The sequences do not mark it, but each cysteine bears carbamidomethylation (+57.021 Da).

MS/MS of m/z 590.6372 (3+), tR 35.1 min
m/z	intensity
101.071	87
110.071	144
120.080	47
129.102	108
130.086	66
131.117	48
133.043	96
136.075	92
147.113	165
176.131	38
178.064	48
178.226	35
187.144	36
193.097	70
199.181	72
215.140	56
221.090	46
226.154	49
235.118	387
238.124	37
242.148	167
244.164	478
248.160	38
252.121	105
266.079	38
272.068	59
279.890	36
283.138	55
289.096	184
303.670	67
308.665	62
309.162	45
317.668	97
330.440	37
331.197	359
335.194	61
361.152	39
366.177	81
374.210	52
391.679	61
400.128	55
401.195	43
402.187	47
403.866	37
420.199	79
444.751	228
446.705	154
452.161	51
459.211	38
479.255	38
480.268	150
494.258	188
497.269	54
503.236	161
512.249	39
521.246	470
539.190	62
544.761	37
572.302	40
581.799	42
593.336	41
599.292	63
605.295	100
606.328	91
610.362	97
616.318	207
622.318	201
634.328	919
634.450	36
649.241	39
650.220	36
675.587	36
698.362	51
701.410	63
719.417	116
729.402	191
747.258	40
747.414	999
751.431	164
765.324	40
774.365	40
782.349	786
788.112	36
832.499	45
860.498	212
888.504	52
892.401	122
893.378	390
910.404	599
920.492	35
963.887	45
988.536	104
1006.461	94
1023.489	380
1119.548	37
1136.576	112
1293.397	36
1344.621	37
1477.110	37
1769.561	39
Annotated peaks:
mz,ion
147.113,y1
244.164,y2
331.197,y3
494.258,y4
622.318,y5
782.349,y6
391.679,y6(2+)
910.404,y7
1023.489,y8
512.249,y8(2+)
1136.576,y9
235.118,b2
420.199,b4
521.246,b5
634.328,b6
317.668,b6(2+)
747.414,b7
374.210,b7(2+)
860.498,b8
129.102,y1-H2O
130.086,y1-NH3
226.154,y2-H2O
605.295,y5-NH3
765.324,y6-NH3
892.401,y7-H2O
893.378,y7-NH3
446.705,y7-H2O(2+)
1006.461,y8-NH3
1119.548,y9-NH3
402.187,b4-H2O
503.236,b5-H2O
252.121,b5-H2O(2+)
616.318,b6-H2O
308.665,b6-H2O(2+)
729.402,b7-H2O
719.417,a7
832.499,a8
187.144,internal-TL-CO
215.140,internal-TL
242.148,internal-LQ
283.138,internal-PGQ
289.096,internal-QC
452.161,internal-CQY
497.269,internal-PGQTL
539.190,internal-CQYS
101.071,Q immonium
110.071,H immonium
133.043,C(cam) immonium
136.075,Y immonium
Top hit: HPGQTLLLQCQYSPK (prob. 99%)
Intensity explained: 77%
Bond coverage: 12 of 14
Precursor neutral mass: 1768.890 Da
Residues the ladder does not order: H1-P2, G3-Q4

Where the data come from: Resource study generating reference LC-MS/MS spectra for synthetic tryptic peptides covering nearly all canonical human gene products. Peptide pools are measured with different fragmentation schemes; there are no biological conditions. Sample conditions: run type: standard. Fragmented by HCD. The peptides are synthetic standards.